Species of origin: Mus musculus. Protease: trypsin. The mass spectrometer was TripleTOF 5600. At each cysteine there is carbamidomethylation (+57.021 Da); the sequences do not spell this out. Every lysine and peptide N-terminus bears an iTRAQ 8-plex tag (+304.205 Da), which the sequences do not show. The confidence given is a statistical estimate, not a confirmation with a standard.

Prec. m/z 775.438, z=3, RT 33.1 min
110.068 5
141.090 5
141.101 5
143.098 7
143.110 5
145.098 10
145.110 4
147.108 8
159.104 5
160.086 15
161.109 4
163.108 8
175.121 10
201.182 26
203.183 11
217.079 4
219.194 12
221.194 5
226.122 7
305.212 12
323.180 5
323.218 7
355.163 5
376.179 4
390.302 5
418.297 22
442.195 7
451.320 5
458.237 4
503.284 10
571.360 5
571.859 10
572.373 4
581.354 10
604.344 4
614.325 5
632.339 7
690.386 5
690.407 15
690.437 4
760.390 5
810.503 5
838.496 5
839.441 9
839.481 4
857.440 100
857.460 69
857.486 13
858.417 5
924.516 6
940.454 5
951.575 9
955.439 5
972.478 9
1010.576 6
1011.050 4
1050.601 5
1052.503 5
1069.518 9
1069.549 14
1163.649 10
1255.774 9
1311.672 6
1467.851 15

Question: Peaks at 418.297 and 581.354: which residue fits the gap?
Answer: The distance between the peaks is 163.057, which fits the residue mass of tyrosine (Y), 163.063.

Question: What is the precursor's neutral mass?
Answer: Applying (m/z − 1.00728) × 3 yields 2323.292 Da.

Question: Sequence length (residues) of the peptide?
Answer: A total of 14 residues.

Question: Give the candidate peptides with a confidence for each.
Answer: LYKELPDPQESIQR
Estimated confidence: confident, 99%

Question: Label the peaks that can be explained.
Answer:
mz,ion
175.121,y(1)
305.212,intact tag
390.302,a(1)
418.297,b(1)
503.284,y(4)
571.859,b(4)(2+)
581.354,b(2)
614.325,y(5)-H2O
632.339,y(5)
760.390,y(6)
838.496,internal-YKEL
839.441,y(7)-H2O
857.440,y(7)
955.439,y(8)-NH3
972.478,y(8)
1052.503,y(9)-NH3
1069.518,y(9)
1255.774,b(5)
1311.672,y(11)
1467.851,b(7)

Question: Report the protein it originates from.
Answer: Serotransferrin (TF, Q29443, Bos taurus), residues 153 to 166.

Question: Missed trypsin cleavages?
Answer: 1 skipped, after K3.

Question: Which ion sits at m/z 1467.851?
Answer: m/z 1467.851 is identified as b(7), representing the first 7 residues (LYKELPD), charge 1+.

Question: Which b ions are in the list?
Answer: b1, b2, b4, b5 and b7.